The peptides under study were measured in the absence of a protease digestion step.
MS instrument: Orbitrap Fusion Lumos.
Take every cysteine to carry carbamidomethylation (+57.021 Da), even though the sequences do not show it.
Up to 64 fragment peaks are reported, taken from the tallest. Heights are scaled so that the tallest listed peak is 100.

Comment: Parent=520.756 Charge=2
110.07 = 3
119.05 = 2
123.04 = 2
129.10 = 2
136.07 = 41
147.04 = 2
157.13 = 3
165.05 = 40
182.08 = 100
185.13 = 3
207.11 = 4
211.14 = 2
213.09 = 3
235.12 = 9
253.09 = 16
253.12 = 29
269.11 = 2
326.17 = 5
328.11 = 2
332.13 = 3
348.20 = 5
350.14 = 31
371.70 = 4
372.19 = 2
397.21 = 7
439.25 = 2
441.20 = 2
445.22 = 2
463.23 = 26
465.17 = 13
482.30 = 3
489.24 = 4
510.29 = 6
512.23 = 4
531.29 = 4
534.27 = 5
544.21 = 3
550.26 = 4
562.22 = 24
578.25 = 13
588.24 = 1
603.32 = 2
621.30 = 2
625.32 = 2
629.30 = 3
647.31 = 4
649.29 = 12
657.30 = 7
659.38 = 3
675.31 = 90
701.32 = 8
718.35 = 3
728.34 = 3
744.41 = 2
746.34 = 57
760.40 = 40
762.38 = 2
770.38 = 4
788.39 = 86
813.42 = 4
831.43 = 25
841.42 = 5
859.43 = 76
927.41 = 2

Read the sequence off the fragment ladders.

The precursor is at m/z 520.756, its charge is 2+, and its neutral mass is 1039.497 Da.

The y series goes from the C-terminus, and its starting value is water plus a proton (19.018):
y1 182.08: +163.06 = Y
y2 253.12: +71.04 = A
y(n) 927.41: +674.29 = residues not identified by this step
What remains between the final y ion and the whole peptide (MH+)? 113.09 = L/I

b ions in order from the N-terminus, measured from a proton (1.007):
b2 211.14: +210.13 = a gap that may be L/I + P (this step gives no order)
b3 348.20: +137.06 = H
b4 463.23: +115.03 = D
b6 675.31: +212.08 = a gap that may be D + P (this step gives no order)
b7 788.39: +113.08 = L/I
b8 859.43: +71.04 = A
Spacing between the final b ion and MH+ minus water: 163.06 = Y

Given the precursor mass, the b ion at 211.14 and the y ion at 927.41 break bonds that are 97.04 apart: P

Sequence with mass gaps: LPHD[212.08]LAY. L stands for leucine or isoleucine, which have the same mass.

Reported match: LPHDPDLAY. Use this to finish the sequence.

PD accounts for the 212.08 gap (calc. 212.080).
The peptide's calculated mass is 1039.497 Da.

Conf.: 99%
Assignments: 110.07 is Imm-H, 136.07 is Imm-Y, 157.13 is int(LA-CO), 182.08 is y1, 185.13 is int(LA), 211.14 is b2, 213.09 is int(DP), 235.12 is int(PH), 253.09 is int(HD), 253.12 is y2, 326.17 is int(PDL), 328.11 is int(DPD), 348.20 is b3, 350.14 is int(PHD), 397.21 is int(PDLA), 441.20 is int(DPDL), 445.22 is b4-H2O, 463.23 is b4, 465.17 is int(HDPD), 562.22 is int(PHDPD), 657.30 is b6-H2O, 675.31 is b6, 760.40 is a7, 770.38 is b7-H2O, 788.39 is b7, 831.43 is a8, 841.42 is b8-H2O, 859.43 is b8, 927.41 is y8